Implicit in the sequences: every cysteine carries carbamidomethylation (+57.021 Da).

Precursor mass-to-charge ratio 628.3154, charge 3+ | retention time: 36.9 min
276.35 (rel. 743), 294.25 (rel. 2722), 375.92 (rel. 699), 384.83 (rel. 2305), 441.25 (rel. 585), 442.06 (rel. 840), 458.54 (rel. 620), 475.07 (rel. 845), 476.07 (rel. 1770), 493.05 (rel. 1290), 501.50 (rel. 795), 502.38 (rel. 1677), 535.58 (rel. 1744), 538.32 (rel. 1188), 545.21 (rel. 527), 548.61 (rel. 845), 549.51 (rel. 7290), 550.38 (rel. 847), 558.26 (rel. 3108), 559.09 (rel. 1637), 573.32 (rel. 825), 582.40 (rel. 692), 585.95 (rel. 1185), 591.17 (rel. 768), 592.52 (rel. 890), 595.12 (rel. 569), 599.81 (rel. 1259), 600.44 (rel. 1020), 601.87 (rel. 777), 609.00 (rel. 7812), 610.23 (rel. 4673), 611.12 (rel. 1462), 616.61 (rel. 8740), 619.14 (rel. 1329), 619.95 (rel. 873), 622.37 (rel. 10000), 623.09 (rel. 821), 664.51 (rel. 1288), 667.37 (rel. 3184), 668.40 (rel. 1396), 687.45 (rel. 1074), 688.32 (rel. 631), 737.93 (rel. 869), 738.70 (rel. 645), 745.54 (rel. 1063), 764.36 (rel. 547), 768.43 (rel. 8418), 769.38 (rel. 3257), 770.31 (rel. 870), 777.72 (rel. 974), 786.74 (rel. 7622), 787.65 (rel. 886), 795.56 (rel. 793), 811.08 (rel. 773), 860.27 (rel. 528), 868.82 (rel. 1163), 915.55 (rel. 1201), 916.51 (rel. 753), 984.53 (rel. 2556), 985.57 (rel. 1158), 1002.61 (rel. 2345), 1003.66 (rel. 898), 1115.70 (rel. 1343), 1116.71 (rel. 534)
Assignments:
| m/z | ion |
|---|---|
| 294.25 | y2+ |
| 384.83 | y6++ |
| 458.54 | b8++ |
| 493.05 | b9-H2O++ |
| 538.32 | y4+ |
| 549.51 | b10-H2O++ |
| 558.26 | b10++ or b5+ |
| 609.00 | b11++ |
| 622.37 | precursor-H2O+++ |
| 664.51 | b12-H2O++ |
| 667.37 | y5+ |
| 668.40 | y5+ isotope |
| 687.45 | b6+ |
| 688.32 | b6+ isotope |
| 737.93 | b13++ |
| 768.43 | y6+ |
| 769.38 | y6+ isotope |
| 786.74 | b14-H2O++ |
| 795.56 | b14++ |
| 811.08 | y14-H2O++ |
| 868.82 | y15++ or b15++ |
| 915.55 | b8+ |
| 916.51 | b8+ isotope |
| 984.53 | b9-H2O+ |
| 985.57 | b9-H2O+ isotope |
| 1002.61 | b9+ |
| 1003.66 | b9+ isotope |
| 1115.70 | b10+ |
| 1116.71 | b10+ isotope |
Candidate peptides:
  FPITVELDSLTEEDFK (secure)
Molecular formula: C86H131N17O30
Precursor mass error: -0.2 ppm
Matched intensity: 63%
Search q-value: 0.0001
Stretches of unproven order: F1-E6, L7-D8, F15-K16

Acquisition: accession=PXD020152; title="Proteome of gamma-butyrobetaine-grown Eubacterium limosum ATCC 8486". The biological material was derived from Eubacterium limosum. Conditions of this sample: strain: ATCC 8486; genome: CP019962.1; material: cells; treatment: gamma-butyrobetaine as growth substrate; dose: 50 mM; medium: defined anaerobic low salt medium. Digestion protease: trypsin. Tandem mass spectra were obtained on Orbitrap Fusion. MS2 resolution: low (0.5 m/z tolerance).